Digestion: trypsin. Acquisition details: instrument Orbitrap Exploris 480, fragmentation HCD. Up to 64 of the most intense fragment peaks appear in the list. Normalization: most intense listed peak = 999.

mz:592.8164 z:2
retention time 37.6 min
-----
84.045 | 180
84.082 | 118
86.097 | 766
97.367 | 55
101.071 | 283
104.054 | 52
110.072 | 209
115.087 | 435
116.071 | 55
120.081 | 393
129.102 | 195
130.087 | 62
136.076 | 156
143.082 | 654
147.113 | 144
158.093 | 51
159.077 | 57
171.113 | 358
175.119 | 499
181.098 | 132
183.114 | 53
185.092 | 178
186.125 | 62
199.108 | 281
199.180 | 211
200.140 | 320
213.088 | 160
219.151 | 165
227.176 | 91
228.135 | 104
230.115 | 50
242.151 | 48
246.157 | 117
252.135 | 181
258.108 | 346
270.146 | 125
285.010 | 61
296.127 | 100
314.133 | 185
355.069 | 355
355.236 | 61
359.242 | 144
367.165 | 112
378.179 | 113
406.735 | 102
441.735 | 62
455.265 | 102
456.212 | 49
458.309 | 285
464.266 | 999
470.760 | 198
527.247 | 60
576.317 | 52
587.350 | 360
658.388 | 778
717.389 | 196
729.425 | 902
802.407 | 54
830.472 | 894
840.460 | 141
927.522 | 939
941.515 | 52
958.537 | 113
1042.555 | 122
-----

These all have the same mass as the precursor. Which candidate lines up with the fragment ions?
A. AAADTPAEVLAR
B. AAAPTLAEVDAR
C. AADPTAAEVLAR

Answer: C
b and y ions that find a matching peak: 9 for A, 4 for B and 15 for C.

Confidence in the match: very strong
Labelled peaks: y1 175.12 | y2 246.16 | y3 359.24 | y4 458.31 | y5 587.35 | y6 658.39 | y7 729.43 | y8 830.47 | y9 927.52 | y9^2 464.27 | y10 1042.56 | b2 143.08 | b3 258.11 | b5 456.21 | b6 527.25 | y1-17 158.09 | y8-18^2 406.74 | y9-18^2 455.27 | a2 115.09 | a3 230.12 | internal PT-28 171.11 | internal PT-18 181.10 | internal DP-28 185.09 | internal PT 199.11 | internal DP 213.09 | internal PTA-18 252.14 | internal PTA 270.15 | internal DPT-18 296.13 | internal DPT 314.13 | imm E-18 84.05 | imm L/I 86.10